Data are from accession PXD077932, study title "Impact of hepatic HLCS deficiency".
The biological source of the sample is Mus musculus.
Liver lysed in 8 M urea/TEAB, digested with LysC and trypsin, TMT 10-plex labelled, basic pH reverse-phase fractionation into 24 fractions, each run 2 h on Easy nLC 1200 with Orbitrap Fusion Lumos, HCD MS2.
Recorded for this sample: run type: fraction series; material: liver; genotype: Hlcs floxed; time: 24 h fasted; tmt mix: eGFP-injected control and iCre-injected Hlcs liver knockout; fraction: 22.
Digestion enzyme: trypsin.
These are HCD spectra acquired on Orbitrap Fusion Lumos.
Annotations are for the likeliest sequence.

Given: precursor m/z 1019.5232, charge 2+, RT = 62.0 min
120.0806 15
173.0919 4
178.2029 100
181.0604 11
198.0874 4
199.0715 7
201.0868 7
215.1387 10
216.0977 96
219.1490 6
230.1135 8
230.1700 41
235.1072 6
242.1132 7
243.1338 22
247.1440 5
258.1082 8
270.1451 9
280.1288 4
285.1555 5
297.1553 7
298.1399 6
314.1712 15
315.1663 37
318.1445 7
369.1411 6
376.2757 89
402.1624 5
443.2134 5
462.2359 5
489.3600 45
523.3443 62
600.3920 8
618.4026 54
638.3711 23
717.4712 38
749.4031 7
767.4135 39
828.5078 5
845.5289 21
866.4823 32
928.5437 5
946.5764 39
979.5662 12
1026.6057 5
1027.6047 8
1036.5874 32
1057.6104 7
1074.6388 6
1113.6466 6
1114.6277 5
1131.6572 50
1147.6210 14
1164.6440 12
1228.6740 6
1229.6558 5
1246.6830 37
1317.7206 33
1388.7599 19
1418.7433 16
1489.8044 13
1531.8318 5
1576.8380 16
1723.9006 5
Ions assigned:
ion	m/z
y(1)	376.2757
y(2)	523.3443
y(3)	638.3711
y(4)	767.4135
y(5)	866.4823
y(6)	979.5662
y(7)	1036.5874
y(8)	1164.6440
b(2)	243.1338
b(3)	314.1712
b(4)	443.2134
y(4)-H2O	749.4031
y(8)-NH3	1147.6210
y(11)-CH4SO	1418.7433
y(12)-CH4SO	1531.8318
a(2)	215.1387
internal LGN	285.1555
imm F	120.0806
whole tag	230.1700
Leading candidate: LEAELGNM(+15.99)QGLVEDFK(+229.16) 0.99
Calculated mass: 2037.0291 Da | Precursor mass error: +1.3 ppm | Intensity explained: 36% | Bond coverage: 11 of 15 | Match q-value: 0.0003 | Species: Mus musculus | Precursor neutral mass: 2037.032 Da